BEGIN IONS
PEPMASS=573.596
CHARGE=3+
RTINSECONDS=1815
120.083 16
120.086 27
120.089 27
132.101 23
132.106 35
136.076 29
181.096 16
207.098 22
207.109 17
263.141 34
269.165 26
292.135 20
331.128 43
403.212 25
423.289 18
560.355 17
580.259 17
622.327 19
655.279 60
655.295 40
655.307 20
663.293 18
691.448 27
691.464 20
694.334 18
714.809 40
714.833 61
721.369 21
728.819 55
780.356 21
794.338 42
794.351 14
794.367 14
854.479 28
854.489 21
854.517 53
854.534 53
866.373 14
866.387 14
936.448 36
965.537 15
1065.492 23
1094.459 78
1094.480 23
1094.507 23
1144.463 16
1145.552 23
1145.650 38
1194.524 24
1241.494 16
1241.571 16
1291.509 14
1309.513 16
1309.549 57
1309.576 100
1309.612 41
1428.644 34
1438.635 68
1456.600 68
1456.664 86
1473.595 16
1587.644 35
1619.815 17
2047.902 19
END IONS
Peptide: SQDLGQHGLEEDFML
Match confidence: 0.99
PTMs: none
Molecular formula: C73H111N19O27S
Calculated monoisotopic mass: 1717.7618 Da
Intensity explained: 32%
Backbone bonds with an ion: 7 of 14
Taxon: Homo sapiens
Order not shown by the fragments: S1-D3, L4-L9
Peak assignments: {"120.083": "F immonium", "132.101": "y1", "263.141": "y2", "331.128": "b3", "655.279": "b12++", "728.819": "b13++", "794.338": "b14++", "936.448": "b9", "1065.492": "b10", "1194.524": "b11", "1309.576": "b12", "1438.635": "b13-H2O", "1456.600": "b13", "1587.644": "b14"}

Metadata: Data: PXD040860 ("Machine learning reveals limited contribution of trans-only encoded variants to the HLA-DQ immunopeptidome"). Sample source (organism): Homo sapiens. Sample details: run type: fraction series; strain: IHW09093; material: HLA-homozygous B lymphoblastoid cells; medium: RPMI with 15% fetal bovine serum and sodium pyruvate; extract: HLA-DQ-bound peptides (SPVL3 antibody affinity eluate); fraction: RP-HPLC fraction 24. The peptides were measured without protease digestion. The data come from TripleTOF 5600.